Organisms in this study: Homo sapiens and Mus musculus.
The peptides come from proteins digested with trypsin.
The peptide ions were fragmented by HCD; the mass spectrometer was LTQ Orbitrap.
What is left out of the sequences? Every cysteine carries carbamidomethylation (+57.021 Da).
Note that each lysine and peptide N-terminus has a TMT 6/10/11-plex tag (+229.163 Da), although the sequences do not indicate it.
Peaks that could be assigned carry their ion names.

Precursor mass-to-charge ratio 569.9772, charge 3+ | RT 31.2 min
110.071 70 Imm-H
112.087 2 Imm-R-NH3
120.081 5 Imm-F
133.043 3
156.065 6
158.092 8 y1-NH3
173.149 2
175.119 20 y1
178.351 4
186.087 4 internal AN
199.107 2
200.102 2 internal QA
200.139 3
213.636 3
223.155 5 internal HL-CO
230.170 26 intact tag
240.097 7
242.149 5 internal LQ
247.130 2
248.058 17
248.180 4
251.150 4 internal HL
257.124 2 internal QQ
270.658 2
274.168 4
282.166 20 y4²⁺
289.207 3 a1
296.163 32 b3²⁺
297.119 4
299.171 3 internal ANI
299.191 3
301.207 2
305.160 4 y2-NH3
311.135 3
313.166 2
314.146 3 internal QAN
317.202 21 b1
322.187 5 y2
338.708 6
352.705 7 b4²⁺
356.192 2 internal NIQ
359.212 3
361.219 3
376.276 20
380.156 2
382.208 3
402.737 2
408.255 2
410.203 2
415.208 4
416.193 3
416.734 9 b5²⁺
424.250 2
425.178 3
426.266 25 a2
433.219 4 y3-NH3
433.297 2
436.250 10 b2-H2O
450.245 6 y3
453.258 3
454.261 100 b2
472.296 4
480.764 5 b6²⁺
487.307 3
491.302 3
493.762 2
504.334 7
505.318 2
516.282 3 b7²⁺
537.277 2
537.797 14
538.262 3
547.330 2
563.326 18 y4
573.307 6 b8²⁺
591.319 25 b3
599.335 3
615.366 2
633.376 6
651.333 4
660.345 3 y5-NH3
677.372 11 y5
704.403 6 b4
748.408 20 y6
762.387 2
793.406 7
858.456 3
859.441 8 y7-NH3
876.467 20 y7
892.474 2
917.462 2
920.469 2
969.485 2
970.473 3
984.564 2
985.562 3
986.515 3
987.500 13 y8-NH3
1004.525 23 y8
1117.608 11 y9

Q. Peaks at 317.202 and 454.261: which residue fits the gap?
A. It works out to 137.059, which fits histidine (H) (residue mass 137.059).

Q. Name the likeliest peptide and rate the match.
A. SHHLQQANIQFR
Certainty: 0.99
Other candidates: none

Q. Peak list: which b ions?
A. b1, b2, b3, b4, b5, b6, b7 and b8.